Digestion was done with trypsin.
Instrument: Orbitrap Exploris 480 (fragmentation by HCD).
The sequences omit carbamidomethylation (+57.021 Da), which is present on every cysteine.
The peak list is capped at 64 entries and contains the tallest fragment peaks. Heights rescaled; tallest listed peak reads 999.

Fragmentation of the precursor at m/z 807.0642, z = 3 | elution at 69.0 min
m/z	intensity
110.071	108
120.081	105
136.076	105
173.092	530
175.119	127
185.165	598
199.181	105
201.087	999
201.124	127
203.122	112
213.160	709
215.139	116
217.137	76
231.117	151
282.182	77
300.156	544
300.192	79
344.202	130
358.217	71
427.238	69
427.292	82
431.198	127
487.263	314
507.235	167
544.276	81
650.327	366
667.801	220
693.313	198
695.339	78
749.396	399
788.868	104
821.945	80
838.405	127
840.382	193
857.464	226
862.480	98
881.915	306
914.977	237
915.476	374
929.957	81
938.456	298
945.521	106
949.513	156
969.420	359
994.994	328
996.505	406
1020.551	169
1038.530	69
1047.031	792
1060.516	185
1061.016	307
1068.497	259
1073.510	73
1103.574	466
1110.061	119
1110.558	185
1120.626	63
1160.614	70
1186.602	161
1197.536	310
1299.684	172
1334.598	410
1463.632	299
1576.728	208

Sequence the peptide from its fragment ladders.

Charge 3+ and m/z 807.0642 put the neutral mass of the precursor at 2418.171 Da.

The y ladder begins at 19.018 (water plus a proton) and is read from the C-terminus:
y1 175.119: +156.101 = R
y 507.235: +332.116 = a gap (residues unknown)
y 693.313: +186.078 = W
y 840.382: +147.069 = F
y 969.420: +129.038 = E
y 1068.497: +99.077 = V
y 1197.536: +129.039 = E
y 1334.598: +137.062 = H
y 1463.632: +129.034 = E
y 1576.728: +113.096 = L/I
From the final y ion to the full peptide (MH+): 842.45 = a gap (residues unknown)

From the N-terminus, the b series, with one proton (1.007) as its origin:
b2 201.087: +200.080 = a gap that fits A + E (order open)
b3 300.156: +99.069 = V
b4 431.198: +131.042 = M
b5 544.276: +113.078 = L/I

Joining the ladders at b 544.276 and y 1576.728: 299.18 = a gap that fits L/I + W (order open)

So far the sequence reads <gap 200.080>VML<gap 299.18>LEHEVEFW<gap 332.116>R, with masses in place of the unread parts. I and L are not distinguished.

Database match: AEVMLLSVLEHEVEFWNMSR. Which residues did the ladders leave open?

200.080: AE, 200.080 by calculation
299.18: LSV, 299.185 by calculation
332.116: NMS, 332.115 by calculation
Calculated mass 2418.171 Da; observed 2418.171 Da.

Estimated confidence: firm
Peak identities: imm H (110.071), imm F (120.081), a2 (173.092), y1 (175.119), internal VL-CO (185.165), b2 (201.087), internal LS (201.124), internal VM-CO (203.122), internal VL (213.160), internal VM (231.117), internal LSV-H2O (282.182), b3 (300.156), internal LSV (300.192), internal VML (344.202), internal MLL (358.217), b4 (431.198), y4 (507.235), b5 (544.276), y10²⁺ (667.801), y5 (693.313), y12²⁺ (788.868), y13²⁺ (838.405), y6 (840.382), y14²⁺ (881.915), y15-NH3²⁺ (929.957), y15²⁺ (938.456), y7 (969.420), y16²⁺ (994.994), y17²⁺ (1060.516), y17²⁺ M+1 (1061.016), y8 (1068.497), y18²⁺ (1110.061), y18²⁺ M+1 (1110.558), y9 (1197.536), y10 (1334.598), y11 (1463.632), y12 (1576.728)